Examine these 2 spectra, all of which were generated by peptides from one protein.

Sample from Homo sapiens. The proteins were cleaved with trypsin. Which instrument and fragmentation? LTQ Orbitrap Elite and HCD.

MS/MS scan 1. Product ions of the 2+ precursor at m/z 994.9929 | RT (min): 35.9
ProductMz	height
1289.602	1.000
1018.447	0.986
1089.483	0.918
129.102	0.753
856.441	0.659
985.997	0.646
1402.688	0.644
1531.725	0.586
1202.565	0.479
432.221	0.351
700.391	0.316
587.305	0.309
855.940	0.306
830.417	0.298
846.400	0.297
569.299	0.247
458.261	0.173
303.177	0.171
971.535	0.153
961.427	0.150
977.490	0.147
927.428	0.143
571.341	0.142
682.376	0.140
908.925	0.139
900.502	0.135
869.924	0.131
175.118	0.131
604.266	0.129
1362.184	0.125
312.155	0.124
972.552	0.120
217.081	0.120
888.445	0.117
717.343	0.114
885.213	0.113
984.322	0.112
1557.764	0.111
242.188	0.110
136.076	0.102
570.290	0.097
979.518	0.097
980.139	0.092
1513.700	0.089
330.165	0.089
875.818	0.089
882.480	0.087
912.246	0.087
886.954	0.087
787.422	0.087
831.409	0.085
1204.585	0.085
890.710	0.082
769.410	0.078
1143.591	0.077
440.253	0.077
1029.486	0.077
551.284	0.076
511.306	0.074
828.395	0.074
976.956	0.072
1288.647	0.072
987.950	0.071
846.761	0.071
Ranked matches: {"ESLKELSLAGN(deam)ELGDEGAR": "99%"}
Peaks accounted for: 175.118 [y1]; 217.081 [b2]; 242.188 [int(LK)]; 303.177 [y3]; 312.155 [b3-H2O]; 330.165 [b3]; 432.221 [y4]; 440.253 [b4-H2O]; 458.261 [b4]; 569.299 [b5-H2O]; 587.305 [b5]; 604.266 [y6]; 682.376 [b6-H2O]; 700.391 [b6]; 717.343 [y7]; 769.410 [b7-H2O]; 787.422 [b7]; 828.395 [y8-H2O]; 830.417 [y16++]; 846.400 [y8]; 882.480 [b8-H2O]; 886.954 [y17++]; 900.502 [b8]; 961.427 [y9]; 971.535 [b9]; 985.997 [parent-H2O++]; 1018.447 [y10]; 1089.483 [y11]; 1143.591 [b11]; 1202.565 [y12]; 1289.602 [y13]; 1402.688 [y14]; 1513.700 [y15-H2O]; 1531.725 [y15]; 1557.764 [b15]

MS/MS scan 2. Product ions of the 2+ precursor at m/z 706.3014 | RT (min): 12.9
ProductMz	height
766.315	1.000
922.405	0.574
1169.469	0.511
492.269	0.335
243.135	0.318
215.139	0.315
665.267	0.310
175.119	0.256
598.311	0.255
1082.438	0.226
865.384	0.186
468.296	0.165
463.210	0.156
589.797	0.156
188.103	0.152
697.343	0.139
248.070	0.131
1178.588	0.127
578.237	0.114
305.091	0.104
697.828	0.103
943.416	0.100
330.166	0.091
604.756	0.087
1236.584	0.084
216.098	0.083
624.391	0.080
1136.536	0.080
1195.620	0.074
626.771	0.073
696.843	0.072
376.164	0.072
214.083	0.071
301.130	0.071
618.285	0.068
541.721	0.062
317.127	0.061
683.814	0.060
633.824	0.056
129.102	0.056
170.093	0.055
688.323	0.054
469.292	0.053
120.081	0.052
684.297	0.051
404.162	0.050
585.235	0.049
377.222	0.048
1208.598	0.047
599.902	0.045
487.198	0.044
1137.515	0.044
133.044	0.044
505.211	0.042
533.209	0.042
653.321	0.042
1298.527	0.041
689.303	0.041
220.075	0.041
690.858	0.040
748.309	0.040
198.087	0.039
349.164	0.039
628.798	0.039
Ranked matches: {"LESC(cam)GVTSDNC(pam)R": "90%"}
Peaks accounted for: 133.044 [imm(C(cam))]; 175.119 [y1]; 215.139 [a2]; 220.075 [int(SC(cam)-CO)]; 243.135 [b2]; 248.070 [int(SC(cam))]; 305.091 [int(SC(cam)G)]; 317.127 [int(C(cam)GV)]; 330.166 [b3]; 349.164 [y2]; 404.162 [int(SC(cam)GV)]; 463.210 [y3]; 533.209 [y9-NH3++]; 541.721 [y9++]; 578.237 [y4]; 585.235 [y10++]; 665.267 [y5]; 748.309 [y6-H2O]; 766.315 [y6]; 865.384 [y7]; 922.405 [y8]; 1082.438 [y9]; 1169.469 [y10]

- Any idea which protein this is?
  Ribonuclease inhibitor (RNH1, P13489).

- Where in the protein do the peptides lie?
  LESCGVTSDNCR (206-217), ESLKELSLAGNELGDEGAR (284-302).

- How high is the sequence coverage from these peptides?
  31 of 461 residues (7%).